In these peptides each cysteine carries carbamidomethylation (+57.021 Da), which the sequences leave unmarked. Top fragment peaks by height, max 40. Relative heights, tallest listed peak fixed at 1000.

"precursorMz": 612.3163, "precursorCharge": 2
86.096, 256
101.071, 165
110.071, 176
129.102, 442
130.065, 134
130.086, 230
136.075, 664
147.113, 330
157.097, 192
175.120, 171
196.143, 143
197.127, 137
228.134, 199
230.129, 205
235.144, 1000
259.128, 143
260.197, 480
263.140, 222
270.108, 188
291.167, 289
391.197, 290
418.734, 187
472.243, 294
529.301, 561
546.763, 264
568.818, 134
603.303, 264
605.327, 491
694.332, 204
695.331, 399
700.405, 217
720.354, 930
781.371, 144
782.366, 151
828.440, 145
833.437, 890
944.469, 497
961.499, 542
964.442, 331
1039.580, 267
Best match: YVQIDGGSLGSK (99%)
Modifications: none
Calculated mass: 1222.6194 Da
Precursor error: -1.1 ppm
Intensity explained: 60%
Bond coverage: 6 of 11
Species: Toxoplasma gondii
Neutral mass: 1222.618 Da
Interpreted peaks:
86.096	immonium L/I
101.071	immonium Q
129.102	y1-H2O
130.086	y1-NH3
136.075	immonium Y
147.113	y1
228.134	VQ internal
235.144	a2
263.140	b2
291.167	y3
391.197	b3
472.243	y10-H2O(2+)
605.327	y7
720.354	y8
833.437	y9
944.469	y10-NH3
961.499	y10

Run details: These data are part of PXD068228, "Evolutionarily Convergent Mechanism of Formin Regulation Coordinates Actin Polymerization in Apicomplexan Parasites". Species sampled: Toxoplasma gondii ME49. Sample details: strain: ME49; extract: in-gel tryptic digest. Cleaved with trypsin. Note that the instrument was Orbitrap Eclipse.